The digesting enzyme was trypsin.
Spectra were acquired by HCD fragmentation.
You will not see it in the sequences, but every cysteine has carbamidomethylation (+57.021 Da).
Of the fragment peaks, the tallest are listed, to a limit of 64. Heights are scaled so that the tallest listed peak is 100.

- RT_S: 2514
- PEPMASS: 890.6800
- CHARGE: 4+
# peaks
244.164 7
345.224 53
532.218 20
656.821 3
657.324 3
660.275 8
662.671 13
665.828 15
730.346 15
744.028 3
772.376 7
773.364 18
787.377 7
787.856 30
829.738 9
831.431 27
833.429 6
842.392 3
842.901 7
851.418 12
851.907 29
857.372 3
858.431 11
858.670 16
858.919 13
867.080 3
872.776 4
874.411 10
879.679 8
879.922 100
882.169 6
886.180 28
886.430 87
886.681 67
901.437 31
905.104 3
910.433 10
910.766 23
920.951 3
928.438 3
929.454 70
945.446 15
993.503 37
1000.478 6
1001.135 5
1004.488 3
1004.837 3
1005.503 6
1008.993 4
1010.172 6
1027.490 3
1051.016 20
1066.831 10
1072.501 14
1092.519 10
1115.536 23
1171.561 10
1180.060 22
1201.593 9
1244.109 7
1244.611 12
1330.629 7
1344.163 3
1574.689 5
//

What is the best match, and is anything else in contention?
ERMDQITAQKEEDKVGGTPSREQDAAQTDGLR - 0.99

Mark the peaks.
* 345.224 = y3
* 532.218 = b4
* 656.821 = b11-H2O 2+
* 657.324 = b11-H2O 2+ isotope
* 660.275 = b5
* 662.671 = y19 3+
* 665.828 = b11 2+
* 730.346 = b12 2+
* 744.028 = y21 3+
* 772.376 = y14 2+
* 773.364 = b6
* 787.856 = b13 2+
* 829.738 = y23 3+
* 831.431 = y8
* 842.901 = b14-H2O 2+
* 851.418 = y16 2+
* 851.907 = b14 2+
* 857.372 = b7-NH3
* 874.411 = b7
* 879.922 = y17 2+
* 886.180 = precursor-H2O 4+
* 886.430 = precursor-NH3 4+
* 886.681 = precursor-NH3 4+ isotope
* 901.437 = b15 2+
* 910.433 = b24 3+
* 910.766 = b24 3+ isotope
* 920.951 = b16-H2O 2+
* 928.438 = y9-H2O
* 929.454 = y18 2+
* 945.446 = b8
* 993.503 = y19 2+
* 1000.478 = b27 3+
* 1008.993 = b18 2+
* 1010.172 = y28 3+
* 1051.016 = y20 2+
* 1072.501 = b29 3+
* 1092.519 = b20-NH3 2+
* 1115.536 = y21 2+
* 1171.561 = y22-NH3 2+
* 1180.060 = y22 2+
* 1201.593 = b10
* 1244.109 = y23 2+
* 1244.611 = y23 2+ isotope
* 1330.629 = b11

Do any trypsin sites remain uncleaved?
The count is 4, after R2, K10, K14 and R21.

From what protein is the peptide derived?
Synaptopodin-2 (SYNPO2, Q9UMS6), residues 500 to 531.

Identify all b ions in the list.
b4, b5, b6, b7, b8, b10, b11, b12, b13, b14, b15, b18, b24, b27 and b29.